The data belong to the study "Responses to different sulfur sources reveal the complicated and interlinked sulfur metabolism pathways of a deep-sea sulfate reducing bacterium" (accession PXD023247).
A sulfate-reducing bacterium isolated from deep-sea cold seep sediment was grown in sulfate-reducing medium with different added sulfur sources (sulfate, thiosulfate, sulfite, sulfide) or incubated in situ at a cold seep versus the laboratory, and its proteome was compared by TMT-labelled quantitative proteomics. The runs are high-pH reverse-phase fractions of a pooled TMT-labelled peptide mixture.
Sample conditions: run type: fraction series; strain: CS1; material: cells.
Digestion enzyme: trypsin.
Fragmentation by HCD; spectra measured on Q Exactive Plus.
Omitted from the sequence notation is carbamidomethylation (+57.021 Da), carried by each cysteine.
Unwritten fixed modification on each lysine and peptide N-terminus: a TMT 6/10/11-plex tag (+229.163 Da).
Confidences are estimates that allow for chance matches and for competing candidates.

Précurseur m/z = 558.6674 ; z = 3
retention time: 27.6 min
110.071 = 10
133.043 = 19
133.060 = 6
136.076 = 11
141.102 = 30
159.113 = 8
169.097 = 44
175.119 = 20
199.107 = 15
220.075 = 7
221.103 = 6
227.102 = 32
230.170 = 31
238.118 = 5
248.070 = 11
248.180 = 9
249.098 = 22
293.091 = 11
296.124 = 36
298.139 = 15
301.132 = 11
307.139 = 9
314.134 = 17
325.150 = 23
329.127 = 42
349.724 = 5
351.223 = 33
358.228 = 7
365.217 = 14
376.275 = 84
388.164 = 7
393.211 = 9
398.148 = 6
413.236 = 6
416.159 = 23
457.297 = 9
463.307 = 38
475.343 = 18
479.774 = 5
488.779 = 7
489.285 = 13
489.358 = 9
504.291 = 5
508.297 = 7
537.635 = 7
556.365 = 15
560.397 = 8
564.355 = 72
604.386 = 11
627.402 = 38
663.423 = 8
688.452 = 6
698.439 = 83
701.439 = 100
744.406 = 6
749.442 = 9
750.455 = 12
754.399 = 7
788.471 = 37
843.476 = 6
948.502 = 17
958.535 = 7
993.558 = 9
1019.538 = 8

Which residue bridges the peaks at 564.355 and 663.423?
Observed difference: 99.068. Matching residue: valine (V). Residue mass: 99.068.

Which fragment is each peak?
230.170 tag ion
296.124 int. PES-H2O
298.139 int. APE
314.134 int. PES
358.228 b(1)
376.275 y(1)
457.297 b(2)
463.307 y(2)
479.774 y(7)-H2O^2
488.779 y(7)^2
556.365 b(3)
564.355 y(3)
627.402 b(4)
663.423 y(4)
698.439 b(5)
750.455 y(5)
958.535 y(7)-H2O
993.558 b(8)-H2O

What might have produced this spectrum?
QVVAAPESVTSK
Estimated probability: 99%
Could also be: none in contention

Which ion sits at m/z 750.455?
The signal at m/z 750.455 is annotated y(5): the last 5 residues (SVTSK), charge 1+.